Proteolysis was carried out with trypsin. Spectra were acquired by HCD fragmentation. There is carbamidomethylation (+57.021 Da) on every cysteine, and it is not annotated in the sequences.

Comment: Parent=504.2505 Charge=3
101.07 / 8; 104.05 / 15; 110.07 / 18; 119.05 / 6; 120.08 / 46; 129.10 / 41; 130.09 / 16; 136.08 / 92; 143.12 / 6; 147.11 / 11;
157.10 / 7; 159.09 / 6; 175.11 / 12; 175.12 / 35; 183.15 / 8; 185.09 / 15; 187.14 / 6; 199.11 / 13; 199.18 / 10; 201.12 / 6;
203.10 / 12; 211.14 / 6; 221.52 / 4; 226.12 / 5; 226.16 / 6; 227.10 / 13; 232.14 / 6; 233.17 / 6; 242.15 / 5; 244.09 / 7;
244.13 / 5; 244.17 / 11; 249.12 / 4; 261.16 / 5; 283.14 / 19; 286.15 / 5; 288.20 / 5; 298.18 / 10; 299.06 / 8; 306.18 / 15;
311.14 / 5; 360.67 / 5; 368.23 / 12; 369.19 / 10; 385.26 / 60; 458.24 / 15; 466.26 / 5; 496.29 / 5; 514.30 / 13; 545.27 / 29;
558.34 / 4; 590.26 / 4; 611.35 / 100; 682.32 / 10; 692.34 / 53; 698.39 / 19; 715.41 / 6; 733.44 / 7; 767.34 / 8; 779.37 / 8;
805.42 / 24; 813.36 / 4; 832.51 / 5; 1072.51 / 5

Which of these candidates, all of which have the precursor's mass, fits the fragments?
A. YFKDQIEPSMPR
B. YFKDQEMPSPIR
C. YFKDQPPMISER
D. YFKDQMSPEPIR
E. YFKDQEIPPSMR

D - YFKDQMSPEPIR. Matched b and y fragment ions: 4 for A, 6 for B, 5 for C, 11 for D and 4 for E.

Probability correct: 99%
Labelled peaks: 611.35 -> y5; 136.08 -> Imm-Y; 385.26 -> y3; 120.08 -> Imm-F; 175.12 -> y1; 698.39 -> y6; 283.14 -> a2; 306.18 -> y5++; 185.09 -> int SP; 104.05 -> Imm-M; 514.30 -> y4; 227.10 -> int PE; 199.11 -> int PE-CO; 368.23 -> y3-NH3; 682.32 -> b5; 101.07 -> Imm-Q; 183.15 -> int PI-CO; 244.09 -> int DQ; 157.10 -> int SP-CO; 211.14 -> int PI; 1072.51 -> y9; 311.14 -> b2; 496.29 -> y4-H2O; 288.20 -> y2; 244.13 -> int KD; 813.36 -> b6